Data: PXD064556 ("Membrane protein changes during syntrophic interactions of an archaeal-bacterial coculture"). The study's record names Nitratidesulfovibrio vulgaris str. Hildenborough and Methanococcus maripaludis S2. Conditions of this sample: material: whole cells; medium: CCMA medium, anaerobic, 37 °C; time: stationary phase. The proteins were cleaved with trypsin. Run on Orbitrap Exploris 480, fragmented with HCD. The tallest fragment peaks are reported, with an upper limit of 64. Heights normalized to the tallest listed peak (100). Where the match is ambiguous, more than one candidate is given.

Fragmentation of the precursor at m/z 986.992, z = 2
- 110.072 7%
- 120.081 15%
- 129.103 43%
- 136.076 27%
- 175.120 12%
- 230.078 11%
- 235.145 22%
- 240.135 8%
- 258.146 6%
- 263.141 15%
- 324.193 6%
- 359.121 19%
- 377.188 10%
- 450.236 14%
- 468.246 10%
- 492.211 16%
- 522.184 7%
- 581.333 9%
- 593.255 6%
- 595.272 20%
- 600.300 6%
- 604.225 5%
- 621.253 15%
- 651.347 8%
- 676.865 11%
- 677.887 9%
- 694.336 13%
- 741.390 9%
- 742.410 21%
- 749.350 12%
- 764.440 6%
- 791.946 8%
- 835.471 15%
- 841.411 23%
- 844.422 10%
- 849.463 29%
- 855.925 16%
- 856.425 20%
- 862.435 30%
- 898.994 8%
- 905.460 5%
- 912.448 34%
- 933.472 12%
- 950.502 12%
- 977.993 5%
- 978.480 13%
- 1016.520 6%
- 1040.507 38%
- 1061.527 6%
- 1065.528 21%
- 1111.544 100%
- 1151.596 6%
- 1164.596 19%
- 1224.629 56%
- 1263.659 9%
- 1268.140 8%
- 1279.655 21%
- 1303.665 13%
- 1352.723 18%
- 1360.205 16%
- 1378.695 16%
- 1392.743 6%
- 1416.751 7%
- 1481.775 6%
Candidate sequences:
* YVNDEKIAQAFVSMMAR (99%)
Modifications: none | Matched intensity: 65% | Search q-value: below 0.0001 | Residues the ladder does not order: S13-A16
Labelled peaks:
ion	m/z
immonium F	120.081
immonium Y	136.076
y1	175.120
ND internal	230.078
a2	235.145
EK-H2O internal	240.135
EK internal	258.146
b2	263.141
NDE internal	359.121
b3	377.188
b4	492.211
y5	595.272
b5-NH3	604.225
b5	621.253
y12++	676.865
y6	694.336
y13++	741.390
b6	749.350
y7	841.411
b7-H2O	844.422
y15++	855.925
y15++ M+1	856.425
b7	862.435
y16++	905.460
y8	912.448
b8	933.472
p-H2O++	977.993
p-NH3++	978.480
y9	1040.507
b9	1061.527
y10	1111.544
y11	1224.629
y12	1352.723
b12	1378.695
y13	1481.775
Probable second peptide in the scan: KLIAGELRDGTTVEVDVVDDALSFRIE/3 at m/z 987.54, with y5 651.347, y7 835.471, y8 950.502, y9 1065.528, y10 1164.596, y11 1263.659